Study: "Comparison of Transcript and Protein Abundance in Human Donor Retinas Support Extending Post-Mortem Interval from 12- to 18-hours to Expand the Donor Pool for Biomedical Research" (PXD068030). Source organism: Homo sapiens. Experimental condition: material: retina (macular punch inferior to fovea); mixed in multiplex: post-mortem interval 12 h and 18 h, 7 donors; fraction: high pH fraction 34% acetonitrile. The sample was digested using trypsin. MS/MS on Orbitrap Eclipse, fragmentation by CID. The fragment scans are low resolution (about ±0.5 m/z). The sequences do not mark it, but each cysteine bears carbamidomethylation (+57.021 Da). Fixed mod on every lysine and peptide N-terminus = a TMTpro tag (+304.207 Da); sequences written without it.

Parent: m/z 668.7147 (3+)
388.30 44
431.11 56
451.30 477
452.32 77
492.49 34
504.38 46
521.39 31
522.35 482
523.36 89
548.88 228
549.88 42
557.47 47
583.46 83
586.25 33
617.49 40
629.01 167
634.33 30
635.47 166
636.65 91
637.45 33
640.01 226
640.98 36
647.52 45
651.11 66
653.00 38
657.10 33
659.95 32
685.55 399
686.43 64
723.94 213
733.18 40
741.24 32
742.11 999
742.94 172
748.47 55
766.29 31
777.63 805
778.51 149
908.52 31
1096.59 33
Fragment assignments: b9++ (742.11), b10++ (777.63), y2+ (522.35), y1+ (451.30), b8++ (685.55), b6++ (548.88), b7++ (629.01), y3+ (635.47), y3+ iso1 (636.65), y2+ iso1 (523.36), y1+ iso1 (452.32), y4+ (748.47), y2-H2O+ (504.38), y3-H2O+ (617.49), b5++ (492.49), b6+ (1096.59), b3+ (741.24), y5+ (908.52)
Call: IYCQNLCLLAK [99%]
Modifications: only the fixed ones
Precursor mass error: +1.5 ppm
Explained intensity: 73%
Bond coverage: 7 of 10
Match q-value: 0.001